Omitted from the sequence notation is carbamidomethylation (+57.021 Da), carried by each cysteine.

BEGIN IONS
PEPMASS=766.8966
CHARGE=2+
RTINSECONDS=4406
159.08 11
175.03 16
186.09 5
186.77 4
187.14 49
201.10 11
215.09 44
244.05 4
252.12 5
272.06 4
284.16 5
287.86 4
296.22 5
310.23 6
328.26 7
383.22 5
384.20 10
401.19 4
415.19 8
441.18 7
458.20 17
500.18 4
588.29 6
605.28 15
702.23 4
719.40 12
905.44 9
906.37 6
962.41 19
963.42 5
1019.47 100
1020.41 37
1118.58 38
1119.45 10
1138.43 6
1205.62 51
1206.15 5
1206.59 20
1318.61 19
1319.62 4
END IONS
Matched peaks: y1+ +R at 175.03, y3+ +PE at 401.19, y4+ +G at 458.20, y5+ +F at 605.28, y6+ +N at 719.40, y7+ +W at 905.44, y8+ +G at 962.41, y9+ +G at 1019.47, y10+ +V at 1118.58, y11+ +S at 1205.62, y12+ +L at 1318.61, b2+ +TL at 215.09, b3+ +L at 328.26, b4+ +S at 415.19, y3-H2O+ at 383.22, y3-NH3+ at 384.20, y4-NH3+ at 441.18, y5-NH3+ at 588.29, y6-NH3+ at 702.23, b3-H2O+ at 310.23, a2+ at 187.14, immonium W at 159.08, y7+ isotope at 906.37, y8+ isotope at 963.42, y9+ isotope at 1020.41, y10+ isotope at 1119.45, y12+ isotope at 1319.62
Candidate peptides:
1. TLLSVGGWNFGPER - very strong
Formula: C70H105N19O20 | Share of listed intensity explained: 86% | Backbone bonds with an ion: 11 of 13 | Order not shown by the fragments: T1-L2, P12-E13

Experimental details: Digestion of the proteins employed trypsin. The experiment used HCD for fragmentation. The fragment scans are low resolution (about ±0.5 m/z).